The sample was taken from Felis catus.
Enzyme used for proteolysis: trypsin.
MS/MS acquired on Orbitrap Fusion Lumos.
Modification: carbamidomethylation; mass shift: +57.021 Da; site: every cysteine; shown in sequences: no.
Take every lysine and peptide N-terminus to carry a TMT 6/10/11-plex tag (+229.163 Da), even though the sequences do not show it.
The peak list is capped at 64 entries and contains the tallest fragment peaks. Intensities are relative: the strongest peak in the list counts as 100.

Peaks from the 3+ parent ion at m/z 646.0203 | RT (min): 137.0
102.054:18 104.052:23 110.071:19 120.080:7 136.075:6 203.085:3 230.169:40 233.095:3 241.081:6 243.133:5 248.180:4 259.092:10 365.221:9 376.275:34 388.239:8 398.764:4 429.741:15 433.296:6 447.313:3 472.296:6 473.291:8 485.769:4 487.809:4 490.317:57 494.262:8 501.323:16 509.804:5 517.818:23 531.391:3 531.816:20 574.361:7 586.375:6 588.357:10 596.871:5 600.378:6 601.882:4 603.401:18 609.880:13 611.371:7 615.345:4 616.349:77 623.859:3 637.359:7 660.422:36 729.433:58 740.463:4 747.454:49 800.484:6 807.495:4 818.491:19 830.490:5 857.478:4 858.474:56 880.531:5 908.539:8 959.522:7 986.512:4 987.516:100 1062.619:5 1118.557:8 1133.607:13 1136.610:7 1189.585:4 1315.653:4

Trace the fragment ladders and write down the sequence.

A neutral mass of 1935.039 Da follows from the precursor at m/z 646.0203 with charge 3+.

For the y series, read from the C-terminus and start from water plus a proton (19.018):
y1 376.275: +357.257 = K(+229.16)
y2 490.317: +114.042 = N
y3 603.401: +113.084 = L/I
y4 660.422: +57.021 = G
y5 747.454: +87.032 = S
y6 818.491: +71.037 = A
Last y -> MH+ (whole peptide): 1117.56 = a gap of unknown composition

The b series is read from the N-terminus and starts from a proton (1.007):
b2 388.239: +387.232 = maybe A + S, or G + T, after taking off the terminal +229.16; order not shown
b3 501.323: +113.084 = L/I
b4 616.349: +115.026 = D
b5 729.433: +113.084 = L/I
b6 858.474: +129.041 = E
b7 987.516: +129.042 = E
b8 1118.557: +131.041 = M
b9 1189.585: +71.028 = A

These steps get as far as [387.232 Da]LDLEEMASGLNK, leaving the gaps open. L = Leu or Ile.

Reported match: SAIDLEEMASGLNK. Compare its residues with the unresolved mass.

387.232: (tmt)-SA, 387.232 by calculation
The whole peptide comes to 1935.039 Da, against 1935.039 measured.

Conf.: 99%
Peak annotations:
  102.054 immonium E
  104.052 immonium M
  203.085 int MA
  230.169 whole tag
  241.081 int EE-H2O
  243.133 int LE
  259.092 int EE
  365.221 y5-H2O++
  376.275 y1
  388.239 b2
  473.291 y2-NH3
  490.317 y2
  501.323 b3
  586.375 y3-NH3
  588.357 a4
  603.401 y3
  616.349 b4
  660.422 y4
  729.433 b5
  747.454 y5
  800.484 y6-H2O
  818.491 y6
  858.474 b6
  959.522 a7
  987.516 b7
  1118.557 b8
  1189.585 b9